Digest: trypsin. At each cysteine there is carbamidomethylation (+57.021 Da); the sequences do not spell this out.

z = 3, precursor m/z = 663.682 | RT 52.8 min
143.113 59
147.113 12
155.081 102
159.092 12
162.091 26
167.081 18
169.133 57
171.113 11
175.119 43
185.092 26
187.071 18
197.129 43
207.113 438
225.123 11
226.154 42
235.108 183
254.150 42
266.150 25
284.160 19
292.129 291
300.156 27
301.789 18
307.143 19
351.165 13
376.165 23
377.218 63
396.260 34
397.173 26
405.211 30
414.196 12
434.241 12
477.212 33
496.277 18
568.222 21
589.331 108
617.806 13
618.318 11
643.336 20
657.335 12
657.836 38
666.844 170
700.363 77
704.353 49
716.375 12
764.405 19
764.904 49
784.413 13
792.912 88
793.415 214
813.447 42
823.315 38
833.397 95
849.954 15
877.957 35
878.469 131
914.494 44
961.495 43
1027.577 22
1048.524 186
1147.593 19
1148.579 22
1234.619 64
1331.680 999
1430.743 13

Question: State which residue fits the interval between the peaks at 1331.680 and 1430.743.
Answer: The residue matching the gap of 99.063 is valine (V), residue mass 99.068.

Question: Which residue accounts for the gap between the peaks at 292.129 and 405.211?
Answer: Observed 113.082, residue mass 113.084, matched to leucine or isoleucine (L/I).

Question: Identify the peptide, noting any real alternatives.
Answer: SFGIGPVPSVSKEDALTER
Conf.: secure

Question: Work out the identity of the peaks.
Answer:
175.119,y1
589.331,y5
704.353,y6
833.397,y7
961.495,y8
1048.524,y9
1147.593,y10
1234.619,y11
617.806,y11++
1331.680,y12
1430.743,y13
764.405,y14++
877.957,y17++
235.108,b2
292.129,b3
405.211,b4
643.336,b13++
792.912,b16++
657.335,y12-H2O++
657.836,y12-NH3++
784.413,b16-NH3++
207.113,a2
377.218,a4
155.081,internal GP
167.081,internal PS-H2O
169.133,internal PV-CO
171.113,internal GI
185.092,internal PS
187.071,internal DA
197.129,internal PV
254.150,internal GPV
266.150,internal VPS-H2O
284.160,internal VPS
300.156,internal DAL

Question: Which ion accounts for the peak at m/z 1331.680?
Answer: m/z 1331.680 is y12: the last 12 residues (PSVSKEDALTER), charge 1+.